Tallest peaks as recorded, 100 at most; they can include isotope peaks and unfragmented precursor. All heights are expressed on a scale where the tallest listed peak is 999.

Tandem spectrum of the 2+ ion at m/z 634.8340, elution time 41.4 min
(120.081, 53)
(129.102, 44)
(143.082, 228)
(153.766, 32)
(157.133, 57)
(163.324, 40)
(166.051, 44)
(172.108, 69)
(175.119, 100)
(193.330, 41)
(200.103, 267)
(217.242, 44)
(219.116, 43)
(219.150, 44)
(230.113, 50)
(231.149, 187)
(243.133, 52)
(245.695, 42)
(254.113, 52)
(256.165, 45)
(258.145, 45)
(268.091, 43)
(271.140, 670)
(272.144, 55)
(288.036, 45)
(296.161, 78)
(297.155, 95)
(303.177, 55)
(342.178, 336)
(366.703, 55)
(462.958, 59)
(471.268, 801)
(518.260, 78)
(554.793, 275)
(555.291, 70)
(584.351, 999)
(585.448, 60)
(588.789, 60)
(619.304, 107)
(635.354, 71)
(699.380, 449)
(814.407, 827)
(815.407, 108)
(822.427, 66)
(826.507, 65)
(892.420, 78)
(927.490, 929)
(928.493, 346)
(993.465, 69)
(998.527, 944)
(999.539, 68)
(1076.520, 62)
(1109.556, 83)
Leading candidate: AAQALDDLPAGAR
How sure: near certain, 99%
Modified residues: none
Bond coverage: 9 of 12
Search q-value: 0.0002
Source protein: Putative baseplate assembly protein (THSYN_15375, A0A2K8U9C3)
Position in protein: 151-163
Taxon: Candidatus Thiodictyon
Measured neutral mass: 1267.653 Da
Residues whose order the peaks leave open: P9-A10, G11-A12
Peak identities: 143.08: b2 | 172.11: int. AQ-CO | 175.12: y1 | 200.10: int. AQ | 254.11: b3-NH3 | 271.14: b3 | 272.14: b3 M+1 | 297.16: int. PAGA | 303.18: y3 | 342.18: b4 | 471.27: y5 | 554.79: y11-H2O++ | 555.29: y11-H2O++ M+1 | 584.35: y6 | 699.38: y7 | 814.41: y8 | 815.41: y8 M+1 | 927.49: y9 | 928.49: y9 M+1 | 998.53: y10 | 999.54: y10 M+1 | 1109.56: y11-NH3

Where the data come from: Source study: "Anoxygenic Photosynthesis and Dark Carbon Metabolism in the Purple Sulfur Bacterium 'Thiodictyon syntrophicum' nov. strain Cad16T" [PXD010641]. The sample was sourced from Candidatus Thiodictyon syntrophicum str. Cad16. The sample: strain: Cad16T; genome: GCA_002813775.1; material: cells from in situ dialysis bag culture; medium: autotrophic Pfennig's medium II; setting: Lake Cadagno chemocline, in situ. enzyme=trypsin. MS/MS on Q Exactive, fragmentation by HCD.